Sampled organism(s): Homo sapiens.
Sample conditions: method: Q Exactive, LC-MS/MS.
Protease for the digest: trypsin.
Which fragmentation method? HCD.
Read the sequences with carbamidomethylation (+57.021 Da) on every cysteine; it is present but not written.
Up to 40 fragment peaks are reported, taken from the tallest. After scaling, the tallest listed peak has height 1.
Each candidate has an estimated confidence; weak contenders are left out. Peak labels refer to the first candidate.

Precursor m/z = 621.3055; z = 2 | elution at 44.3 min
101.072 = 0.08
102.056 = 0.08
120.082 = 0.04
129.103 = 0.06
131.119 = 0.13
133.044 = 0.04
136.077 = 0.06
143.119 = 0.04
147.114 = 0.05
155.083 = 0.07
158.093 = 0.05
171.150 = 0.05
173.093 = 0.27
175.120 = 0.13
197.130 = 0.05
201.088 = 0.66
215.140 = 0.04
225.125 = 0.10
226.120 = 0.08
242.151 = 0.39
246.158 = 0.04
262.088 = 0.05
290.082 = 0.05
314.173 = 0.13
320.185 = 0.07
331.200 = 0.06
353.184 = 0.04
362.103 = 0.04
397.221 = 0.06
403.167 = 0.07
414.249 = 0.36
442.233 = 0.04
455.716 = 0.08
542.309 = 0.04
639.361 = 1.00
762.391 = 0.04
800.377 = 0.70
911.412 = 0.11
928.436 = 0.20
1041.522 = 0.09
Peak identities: y1 at 175.120, y2 at 246.158, y4 at 414.249, y7 at 800.377, y8 at 928.436, y9 at 1041.522, b2 at 201.088, b3 at 314.173, b4 at 442.233, y1-NH3 at 158.093, y4-NH3 at 397.221, y8-NH3 at 911.412, a2 at 173.093, int LQ at 242.151, Imm-Q at 101.072, Imm-E at 102.056, Imm-C(cam) at 133.044
Peptide call: AELQCPQ[+0.9840]PAAR
Reliability: likely, 80%
Alternative assignments: AELQ[+0.9840]CPQPAAR, long shot, 15%
These differ only in where the modification sits.
Source protein: Complement C3 (C3, P01024); Location: 658-668; Neutral mass: 1240.596 Da